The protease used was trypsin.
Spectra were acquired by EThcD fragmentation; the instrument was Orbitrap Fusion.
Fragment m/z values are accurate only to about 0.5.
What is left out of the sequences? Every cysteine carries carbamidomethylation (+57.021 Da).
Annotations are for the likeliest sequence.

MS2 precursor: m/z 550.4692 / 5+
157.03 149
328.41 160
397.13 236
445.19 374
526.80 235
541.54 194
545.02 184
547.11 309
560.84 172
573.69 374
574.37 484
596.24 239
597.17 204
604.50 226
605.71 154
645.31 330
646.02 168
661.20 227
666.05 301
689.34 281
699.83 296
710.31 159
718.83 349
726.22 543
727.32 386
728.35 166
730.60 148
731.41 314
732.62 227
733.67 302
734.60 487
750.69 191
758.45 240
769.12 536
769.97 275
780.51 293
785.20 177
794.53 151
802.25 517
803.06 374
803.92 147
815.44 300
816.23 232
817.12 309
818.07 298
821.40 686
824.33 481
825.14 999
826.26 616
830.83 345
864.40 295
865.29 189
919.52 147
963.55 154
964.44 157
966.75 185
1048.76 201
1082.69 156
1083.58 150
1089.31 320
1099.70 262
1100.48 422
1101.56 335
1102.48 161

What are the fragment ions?
- b2, 157.03
- z3, 397.13
- c4, 445.19
- c5, 574.37
- z12 2+, 646.02
- c6, 661.20
- c12 2+, 666.05
- z13 2+, 710.31
- c13 2+, 730.60
- y20 3+, 731.41
- z15 2+, 802.25
- c15 2+, 815.44
- z7, 817.12
- c7, 824.33
- z18 2+, 963.55
- a9, 964.44
- c19 2+, 1048.76

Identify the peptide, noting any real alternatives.
GVDRESYANHLAEVAMATYGLSHTR (confident, 99%)

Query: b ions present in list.
b2.